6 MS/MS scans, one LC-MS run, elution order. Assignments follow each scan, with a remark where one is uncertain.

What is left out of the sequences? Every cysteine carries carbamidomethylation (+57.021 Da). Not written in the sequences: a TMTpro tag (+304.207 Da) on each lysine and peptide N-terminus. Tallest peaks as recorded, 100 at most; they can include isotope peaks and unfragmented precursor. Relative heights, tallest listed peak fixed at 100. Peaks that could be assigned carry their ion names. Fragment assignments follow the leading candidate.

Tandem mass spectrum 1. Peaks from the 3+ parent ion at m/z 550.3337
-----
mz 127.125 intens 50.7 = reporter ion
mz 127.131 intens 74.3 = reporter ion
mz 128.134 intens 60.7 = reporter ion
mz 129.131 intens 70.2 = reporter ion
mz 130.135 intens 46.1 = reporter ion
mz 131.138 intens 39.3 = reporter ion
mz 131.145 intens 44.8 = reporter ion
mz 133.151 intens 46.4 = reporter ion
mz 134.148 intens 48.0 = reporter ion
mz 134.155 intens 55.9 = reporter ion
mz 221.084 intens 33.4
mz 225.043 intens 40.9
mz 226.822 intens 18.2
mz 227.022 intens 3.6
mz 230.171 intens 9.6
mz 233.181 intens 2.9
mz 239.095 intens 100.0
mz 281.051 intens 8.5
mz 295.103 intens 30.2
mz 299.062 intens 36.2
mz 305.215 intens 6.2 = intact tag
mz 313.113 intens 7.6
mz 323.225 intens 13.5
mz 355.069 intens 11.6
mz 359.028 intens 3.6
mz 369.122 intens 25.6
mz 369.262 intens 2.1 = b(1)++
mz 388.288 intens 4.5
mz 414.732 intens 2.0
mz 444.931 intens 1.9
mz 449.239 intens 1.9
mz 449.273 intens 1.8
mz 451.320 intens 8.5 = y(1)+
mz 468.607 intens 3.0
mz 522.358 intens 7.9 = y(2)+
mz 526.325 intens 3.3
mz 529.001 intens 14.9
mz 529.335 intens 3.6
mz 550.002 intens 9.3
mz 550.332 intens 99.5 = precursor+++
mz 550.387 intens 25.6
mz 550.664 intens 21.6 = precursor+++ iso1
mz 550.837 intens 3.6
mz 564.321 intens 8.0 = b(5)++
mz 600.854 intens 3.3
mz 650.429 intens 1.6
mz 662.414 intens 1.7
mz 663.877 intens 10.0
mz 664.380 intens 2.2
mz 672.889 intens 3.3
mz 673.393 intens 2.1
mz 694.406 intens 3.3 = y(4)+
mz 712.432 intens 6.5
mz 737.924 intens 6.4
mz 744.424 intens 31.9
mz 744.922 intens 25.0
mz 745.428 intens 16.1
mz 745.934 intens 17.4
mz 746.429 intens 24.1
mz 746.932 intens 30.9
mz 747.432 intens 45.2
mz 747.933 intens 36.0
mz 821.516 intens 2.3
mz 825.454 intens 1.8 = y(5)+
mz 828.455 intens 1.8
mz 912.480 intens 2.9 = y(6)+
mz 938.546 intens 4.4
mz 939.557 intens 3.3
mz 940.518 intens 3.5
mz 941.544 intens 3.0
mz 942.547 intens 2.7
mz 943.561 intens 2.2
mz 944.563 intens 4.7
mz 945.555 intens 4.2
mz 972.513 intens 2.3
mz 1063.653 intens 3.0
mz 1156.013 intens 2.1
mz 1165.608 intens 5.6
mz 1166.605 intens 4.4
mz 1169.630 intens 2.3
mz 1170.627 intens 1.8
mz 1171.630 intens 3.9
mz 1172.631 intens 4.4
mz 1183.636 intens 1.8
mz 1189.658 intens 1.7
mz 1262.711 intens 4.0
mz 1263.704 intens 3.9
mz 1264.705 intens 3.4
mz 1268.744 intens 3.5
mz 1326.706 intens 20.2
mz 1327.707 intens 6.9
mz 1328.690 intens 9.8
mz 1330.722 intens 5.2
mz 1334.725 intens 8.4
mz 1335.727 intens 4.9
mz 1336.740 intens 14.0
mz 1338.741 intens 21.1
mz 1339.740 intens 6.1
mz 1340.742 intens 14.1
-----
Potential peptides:
#1 KSMGDAK [75%]
Precursor neutral mass: 1647.979 Da

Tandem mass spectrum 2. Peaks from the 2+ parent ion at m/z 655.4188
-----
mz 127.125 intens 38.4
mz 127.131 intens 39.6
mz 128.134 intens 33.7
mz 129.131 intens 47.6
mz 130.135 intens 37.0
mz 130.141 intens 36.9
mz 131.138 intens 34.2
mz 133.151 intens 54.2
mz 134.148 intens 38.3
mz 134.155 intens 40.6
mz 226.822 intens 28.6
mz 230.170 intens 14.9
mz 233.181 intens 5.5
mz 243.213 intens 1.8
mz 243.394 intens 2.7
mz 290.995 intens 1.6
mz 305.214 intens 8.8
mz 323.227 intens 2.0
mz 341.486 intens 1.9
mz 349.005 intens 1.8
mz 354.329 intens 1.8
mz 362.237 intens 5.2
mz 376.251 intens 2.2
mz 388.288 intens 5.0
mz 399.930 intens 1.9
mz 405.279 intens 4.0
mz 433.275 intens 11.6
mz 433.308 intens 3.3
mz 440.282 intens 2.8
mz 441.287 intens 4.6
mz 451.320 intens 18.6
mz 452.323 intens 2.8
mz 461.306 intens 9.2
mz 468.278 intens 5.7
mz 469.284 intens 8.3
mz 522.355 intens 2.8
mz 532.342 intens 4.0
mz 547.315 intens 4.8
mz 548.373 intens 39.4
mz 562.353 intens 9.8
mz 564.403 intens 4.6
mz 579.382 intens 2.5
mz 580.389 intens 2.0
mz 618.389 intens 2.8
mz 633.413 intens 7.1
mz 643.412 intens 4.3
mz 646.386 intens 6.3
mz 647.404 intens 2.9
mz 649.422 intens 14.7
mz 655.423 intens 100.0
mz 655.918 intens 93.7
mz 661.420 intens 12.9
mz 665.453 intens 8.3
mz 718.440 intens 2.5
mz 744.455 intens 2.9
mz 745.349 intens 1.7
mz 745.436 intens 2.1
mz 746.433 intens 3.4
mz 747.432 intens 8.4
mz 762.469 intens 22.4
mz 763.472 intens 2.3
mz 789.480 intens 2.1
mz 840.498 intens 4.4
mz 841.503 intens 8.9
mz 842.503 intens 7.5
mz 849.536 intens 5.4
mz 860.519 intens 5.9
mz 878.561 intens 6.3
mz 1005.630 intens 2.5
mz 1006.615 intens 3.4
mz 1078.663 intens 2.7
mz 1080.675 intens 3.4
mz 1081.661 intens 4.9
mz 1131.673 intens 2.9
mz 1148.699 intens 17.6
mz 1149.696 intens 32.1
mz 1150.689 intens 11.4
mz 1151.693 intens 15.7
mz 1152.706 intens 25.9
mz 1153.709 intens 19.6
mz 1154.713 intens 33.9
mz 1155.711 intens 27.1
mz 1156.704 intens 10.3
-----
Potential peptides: none found
Precursor neutral mass: 1308.823 Da

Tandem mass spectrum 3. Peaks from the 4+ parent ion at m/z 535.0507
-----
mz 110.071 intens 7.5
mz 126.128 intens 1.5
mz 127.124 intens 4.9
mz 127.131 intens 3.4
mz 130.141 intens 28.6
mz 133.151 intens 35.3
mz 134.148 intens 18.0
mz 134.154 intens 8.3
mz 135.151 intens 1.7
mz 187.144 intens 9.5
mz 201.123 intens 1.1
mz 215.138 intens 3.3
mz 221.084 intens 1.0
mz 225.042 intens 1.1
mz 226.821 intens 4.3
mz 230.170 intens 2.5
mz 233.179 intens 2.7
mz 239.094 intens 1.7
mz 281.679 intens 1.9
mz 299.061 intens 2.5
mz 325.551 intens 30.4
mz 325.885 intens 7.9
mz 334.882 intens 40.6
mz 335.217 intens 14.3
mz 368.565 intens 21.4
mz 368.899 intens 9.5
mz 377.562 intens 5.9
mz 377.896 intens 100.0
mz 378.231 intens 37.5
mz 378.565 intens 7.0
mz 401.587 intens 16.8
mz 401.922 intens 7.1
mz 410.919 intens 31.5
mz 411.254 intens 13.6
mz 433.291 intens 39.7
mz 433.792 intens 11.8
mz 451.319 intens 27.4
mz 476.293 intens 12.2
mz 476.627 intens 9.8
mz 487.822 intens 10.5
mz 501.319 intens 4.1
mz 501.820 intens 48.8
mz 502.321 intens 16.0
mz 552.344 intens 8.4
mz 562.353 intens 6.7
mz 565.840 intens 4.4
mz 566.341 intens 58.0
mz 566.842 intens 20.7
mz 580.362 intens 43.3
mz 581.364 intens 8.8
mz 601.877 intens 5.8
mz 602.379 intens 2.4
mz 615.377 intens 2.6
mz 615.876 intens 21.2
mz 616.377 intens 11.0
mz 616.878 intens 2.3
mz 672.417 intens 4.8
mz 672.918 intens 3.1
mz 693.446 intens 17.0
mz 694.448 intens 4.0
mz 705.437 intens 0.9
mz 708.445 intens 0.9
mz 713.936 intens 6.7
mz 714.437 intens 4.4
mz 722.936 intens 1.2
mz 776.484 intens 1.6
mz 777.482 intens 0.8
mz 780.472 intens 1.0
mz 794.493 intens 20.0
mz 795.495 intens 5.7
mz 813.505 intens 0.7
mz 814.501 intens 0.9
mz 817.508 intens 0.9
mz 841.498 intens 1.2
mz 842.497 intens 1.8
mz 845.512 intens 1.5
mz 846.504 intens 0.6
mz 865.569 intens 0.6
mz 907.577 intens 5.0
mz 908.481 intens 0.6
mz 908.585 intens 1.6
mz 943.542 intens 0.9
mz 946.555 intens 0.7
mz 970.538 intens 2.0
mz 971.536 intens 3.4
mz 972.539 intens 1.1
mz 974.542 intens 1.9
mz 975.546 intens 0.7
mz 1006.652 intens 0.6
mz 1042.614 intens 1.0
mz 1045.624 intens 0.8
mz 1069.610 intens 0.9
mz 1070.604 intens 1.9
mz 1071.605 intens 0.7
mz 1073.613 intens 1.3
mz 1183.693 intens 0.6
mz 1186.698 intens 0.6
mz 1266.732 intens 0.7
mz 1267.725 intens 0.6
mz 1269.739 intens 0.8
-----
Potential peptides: no reliable match
Precursor neutral mass: 2136.174 Da

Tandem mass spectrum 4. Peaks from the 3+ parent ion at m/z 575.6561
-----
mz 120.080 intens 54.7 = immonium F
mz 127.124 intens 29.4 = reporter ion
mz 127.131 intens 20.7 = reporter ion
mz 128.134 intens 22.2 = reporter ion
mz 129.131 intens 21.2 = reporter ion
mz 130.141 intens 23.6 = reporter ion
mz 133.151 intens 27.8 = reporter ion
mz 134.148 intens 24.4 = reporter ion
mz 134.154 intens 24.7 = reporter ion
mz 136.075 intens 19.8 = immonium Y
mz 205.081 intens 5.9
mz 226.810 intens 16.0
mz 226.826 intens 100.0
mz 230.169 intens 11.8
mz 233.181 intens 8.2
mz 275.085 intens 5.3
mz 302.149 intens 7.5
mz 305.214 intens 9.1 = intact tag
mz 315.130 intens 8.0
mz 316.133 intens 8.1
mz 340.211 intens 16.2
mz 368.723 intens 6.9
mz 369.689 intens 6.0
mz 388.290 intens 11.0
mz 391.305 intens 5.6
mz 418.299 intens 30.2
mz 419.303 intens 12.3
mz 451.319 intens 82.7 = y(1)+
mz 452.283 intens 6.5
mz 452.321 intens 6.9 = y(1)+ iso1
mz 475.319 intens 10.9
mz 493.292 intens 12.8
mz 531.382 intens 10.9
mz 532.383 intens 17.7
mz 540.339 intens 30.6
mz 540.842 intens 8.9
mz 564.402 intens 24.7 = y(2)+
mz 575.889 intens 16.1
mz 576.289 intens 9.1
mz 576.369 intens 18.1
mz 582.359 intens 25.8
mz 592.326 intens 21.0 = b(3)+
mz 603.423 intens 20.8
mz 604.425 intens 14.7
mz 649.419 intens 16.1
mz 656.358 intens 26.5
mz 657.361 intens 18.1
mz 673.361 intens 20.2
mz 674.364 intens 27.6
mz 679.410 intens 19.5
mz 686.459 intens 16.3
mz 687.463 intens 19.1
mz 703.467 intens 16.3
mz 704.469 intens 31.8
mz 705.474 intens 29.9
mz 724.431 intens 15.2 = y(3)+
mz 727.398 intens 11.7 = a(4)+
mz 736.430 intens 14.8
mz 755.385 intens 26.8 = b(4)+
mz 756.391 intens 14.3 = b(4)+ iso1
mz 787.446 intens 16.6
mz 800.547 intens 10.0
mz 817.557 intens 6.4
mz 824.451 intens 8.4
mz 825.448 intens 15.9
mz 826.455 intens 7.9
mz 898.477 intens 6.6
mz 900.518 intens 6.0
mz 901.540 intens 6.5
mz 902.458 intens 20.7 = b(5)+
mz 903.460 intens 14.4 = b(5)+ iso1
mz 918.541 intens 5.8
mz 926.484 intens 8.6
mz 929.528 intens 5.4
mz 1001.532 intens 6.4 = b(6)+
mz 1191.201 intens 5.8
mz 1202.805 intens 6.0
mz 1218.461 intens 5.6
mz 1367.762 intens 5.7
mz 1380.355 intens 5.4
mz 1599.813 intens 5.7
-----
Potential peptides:
#1 EASYFVCLK [90%]
Formula: C67[13C]14H127N13[15N]4O21S; Calculated monoisotopic mass: 1723.9464 Da; Bonds covered: 6 of 8; Source protein: Uncharacterized protein (Bd2871, Q6MJB0); Species: Bdellovibrio bacteriovorus; Precursor neutral mass: 1723.946 Da

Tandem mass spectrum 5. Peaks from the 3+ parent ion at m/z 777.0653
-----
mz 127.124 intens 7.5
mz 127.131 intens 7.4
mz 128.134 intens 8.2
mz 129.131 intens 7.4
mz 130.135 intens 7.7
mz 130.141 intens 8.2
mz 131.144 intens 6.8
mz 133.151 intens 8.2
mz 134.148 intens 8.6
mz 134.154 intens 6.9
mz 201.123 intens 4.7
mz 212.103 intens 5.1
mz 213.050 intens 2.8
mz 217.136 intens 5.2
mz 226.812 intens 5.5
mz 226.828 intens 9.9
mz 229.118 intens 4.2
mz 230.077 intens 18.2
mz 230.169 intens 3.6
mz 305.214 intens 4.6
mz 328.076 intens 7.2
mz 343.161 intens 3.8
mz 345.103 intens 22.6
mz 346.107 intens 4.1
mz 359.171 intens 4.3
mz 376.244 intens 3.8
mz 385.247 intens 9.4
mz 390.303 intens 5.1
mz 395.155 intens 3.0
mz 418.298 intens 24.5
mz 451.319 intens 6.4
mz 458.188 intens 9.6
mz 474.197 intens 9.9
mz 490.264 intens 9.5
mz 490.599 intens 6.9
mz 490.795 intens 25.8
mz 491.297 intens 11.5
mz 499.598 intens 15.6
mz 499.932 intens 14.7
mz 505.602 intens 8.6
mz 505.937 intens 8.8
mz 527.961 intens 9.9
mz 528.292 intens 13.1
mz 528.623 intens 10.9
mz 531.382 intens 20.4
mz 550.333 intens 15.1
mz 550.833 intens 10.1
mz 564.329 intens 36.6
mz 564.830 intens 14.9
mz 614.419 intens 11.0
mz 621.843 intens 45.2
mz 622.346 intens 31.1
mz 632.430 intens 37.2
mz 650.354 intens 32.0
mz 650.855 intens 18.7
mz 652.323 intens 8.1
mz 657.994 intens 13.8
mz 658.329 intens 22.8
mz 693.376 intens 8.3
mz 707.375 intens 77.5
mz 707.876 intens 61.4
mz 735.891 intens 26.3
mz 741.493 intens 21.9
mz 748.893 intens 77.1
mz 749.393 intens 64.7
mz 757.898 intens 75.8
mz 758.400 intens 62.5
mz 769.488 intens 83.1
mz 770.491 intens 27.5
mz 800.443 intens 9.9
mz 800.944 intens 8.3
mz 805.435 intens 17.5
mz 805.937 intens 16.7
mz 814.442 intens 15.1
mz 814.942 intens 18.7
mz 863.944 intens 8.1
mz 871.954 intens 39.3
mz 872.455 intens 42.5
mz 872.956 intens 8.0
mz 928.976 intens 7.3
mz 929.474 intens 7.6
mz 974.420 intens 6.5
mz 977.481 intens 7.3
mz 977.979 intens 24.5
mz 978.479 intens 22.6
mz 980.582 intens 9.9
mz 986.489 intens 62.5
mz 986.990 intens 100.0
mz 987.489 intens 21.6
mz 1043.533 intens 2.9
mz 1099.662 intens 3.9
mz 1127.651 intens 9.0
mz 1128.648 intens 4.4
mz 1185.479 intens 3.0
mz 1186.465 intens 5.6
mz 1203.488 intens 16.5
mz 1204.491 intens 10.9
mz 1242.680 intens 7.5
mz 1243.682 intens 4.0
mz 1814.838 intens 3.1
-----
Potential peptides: unassigned
Precursor neutral mass: 2328.174 Da

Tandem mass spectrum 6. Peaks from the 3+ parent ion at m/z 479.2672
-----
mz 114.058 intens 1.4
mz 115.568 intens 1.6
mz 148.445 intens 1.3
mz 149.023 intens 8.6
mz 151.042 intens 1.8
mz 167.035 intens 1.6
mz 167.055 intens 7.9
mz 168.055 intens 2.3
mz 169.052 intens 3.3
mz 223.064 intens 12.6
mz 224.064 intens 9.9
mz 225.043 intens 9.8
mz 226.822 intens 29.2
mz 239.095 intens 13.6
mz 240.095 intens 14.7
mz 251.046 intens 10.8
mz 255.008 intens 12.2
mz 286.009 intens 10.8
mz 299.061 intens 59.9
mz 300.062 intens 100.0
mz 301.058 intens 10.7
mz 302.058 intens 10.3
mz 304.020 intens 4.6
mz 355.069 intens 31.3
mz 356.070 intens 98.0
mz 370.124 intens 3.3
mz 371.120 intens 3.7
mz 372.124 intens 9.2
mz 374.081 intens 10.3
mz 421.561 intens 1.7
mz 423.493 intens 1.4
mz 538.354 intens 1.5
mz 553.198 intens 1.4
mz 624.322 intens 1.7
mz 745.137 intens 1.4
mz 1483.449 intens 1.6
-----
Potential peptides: unidentified
Precursor neutral mass: 1434.780 Da

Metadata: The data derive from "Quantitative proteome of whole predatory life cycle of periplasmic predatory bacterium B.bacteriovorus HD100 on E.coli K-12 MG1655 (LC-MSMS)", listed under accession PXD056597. Source species: Bdellovibrio bacteriovorus HD100. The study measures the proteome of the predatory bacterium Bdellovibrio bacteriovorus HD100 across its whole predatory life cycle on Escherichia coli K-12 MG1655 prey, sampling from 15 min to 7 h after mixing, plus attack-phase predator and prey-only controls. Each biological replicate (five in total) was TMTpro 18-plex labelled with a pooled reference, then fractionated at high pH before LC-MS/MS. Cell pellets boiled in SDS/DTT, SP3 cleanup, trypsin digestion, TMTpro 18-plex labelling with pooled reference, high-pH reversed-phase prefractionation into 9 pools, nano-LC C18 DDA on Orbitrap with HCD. Conditions of this sample: strain: HD100 and K-12 MG1655; material: cell pellet; genotype: wild type; medium: Ca/HEPES buffer. The proteins had been digested by trypsin. Measured on Orbitrap Fusion Lumos.